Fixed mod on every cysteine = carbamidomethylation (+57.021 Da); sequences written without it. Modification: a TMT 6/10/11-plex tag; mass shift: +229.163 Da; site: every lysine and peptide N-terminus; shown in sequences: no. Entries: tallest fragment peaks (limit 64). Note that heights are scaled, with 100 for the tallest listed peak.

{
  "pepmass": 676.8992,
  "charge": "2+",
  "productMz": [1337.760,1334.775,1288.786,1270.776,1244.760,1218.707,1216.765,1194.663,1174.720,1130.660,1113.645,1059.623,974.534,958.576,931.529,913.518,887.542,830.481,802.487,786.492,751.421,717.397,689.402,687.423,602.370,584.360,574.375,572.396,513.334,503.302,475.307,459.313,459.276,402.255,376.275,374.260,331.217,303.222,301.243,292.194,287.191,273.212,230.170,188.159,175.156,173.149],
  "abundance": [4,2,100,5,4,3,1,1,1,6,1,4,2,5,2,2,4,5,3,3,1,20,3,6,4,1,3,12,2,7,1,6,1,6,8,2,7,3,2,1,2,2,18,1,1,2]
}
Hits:
- TATVDLM(ox)K (confidence 99%)
Mods: oxidation on M7 | Calculated mass: 1351.7787 Da | Precursor error: +3.8 ppm | Intensity explained: 47% | Backbone bonds with an ion: 7 of 7 | Measured neutral mass: 1351.784 Da
Peak labels:
mz,ion
230.170,tag ion
303.222,a1
331.217,b1
374.260,a2
376.275,y1
402.255,b2
459.313,y2-CH4SO
475.307,a3
503.302,b3
572.396,y3-CH4SO
574.375,a4
584.360,b4-H2O
602.370,b4
687.423,y4-CH4SO
689.402,a5
717.397,b5
751.421,y4
786.492,y5-CH4SO
802.487,a6
830.481,b6
887.542,y6-CH4SO
913.518,b7-CH4SO
958.576,y7-CH4SO

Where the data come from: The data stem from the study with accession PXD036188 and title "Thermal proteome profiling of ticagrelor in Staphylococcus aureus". Source species: Staphylococcus aureus. Experimental condition: tmt mix: ticagrelor doses and temperatures (2D thermal proteome profiling). The protein sample was treated with trypsin for digestion. Data were collected on Q Exactive.